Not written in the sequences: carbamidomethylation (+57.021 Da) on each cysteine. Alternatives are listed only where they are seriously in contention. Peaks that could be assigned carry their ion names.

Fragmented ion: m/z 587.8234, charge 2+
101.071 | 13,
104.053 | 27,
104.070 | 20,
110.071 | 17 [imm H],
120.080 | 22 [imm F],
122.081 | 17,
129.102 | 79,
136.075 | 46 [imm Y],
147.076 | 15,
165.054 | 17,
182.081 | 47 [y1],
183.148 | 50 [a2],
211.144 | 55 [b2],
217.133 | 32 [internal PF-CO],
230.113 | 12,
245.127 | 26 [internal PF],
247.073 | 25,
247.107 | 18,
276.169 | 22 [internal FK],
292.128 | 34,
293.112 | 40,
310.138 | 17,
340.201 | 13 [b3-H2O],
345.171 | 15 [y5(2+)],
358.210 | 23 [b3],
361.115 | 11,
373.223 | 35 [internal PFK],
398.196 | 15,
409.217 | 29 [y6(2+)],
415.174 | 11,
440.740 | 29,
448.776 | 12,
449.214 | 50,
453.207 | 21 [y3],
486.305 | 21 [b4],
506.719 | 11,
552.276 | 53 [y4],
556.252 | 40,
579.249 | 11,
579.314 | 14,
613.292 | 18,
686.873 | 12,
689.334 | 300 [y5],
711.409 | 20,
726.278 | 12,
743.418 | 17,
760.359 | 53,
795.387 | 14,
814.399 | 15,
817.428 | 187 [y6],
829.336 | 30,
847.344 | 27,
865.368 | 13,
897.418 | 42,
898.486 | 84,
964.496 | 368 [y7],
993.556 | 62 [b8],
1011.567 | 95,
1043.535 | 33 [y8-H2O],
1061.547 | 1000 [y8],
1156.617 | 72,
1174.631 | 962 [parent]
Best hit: LPFKHVRDY
Confidence: almost certain
Modified residues: none; Calculated mass: 1173.6295 Da; Bonds covered: 7 of 8; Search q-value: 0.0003; Residues whose order the peaks leave open: R7-D8

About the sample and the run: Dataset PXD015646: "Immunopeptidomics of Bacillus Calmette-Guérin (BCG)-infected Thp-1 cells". Experimental condition: organism: Homo sapiens infected with Mycobacterium bovis BCG; strain: THP-1; material: macrophage-like cells (PMA-differentiated); treatment: infection with BCG-GFP; extract: HLA class I-bound peptides (W6/32 immunoprecipitation); fraction: pooled odd HPLC fractions. Was there a digestion step? No, the peptides were measured without protease treatment. Acquisition was done on Orbitrap Fusion Lumos.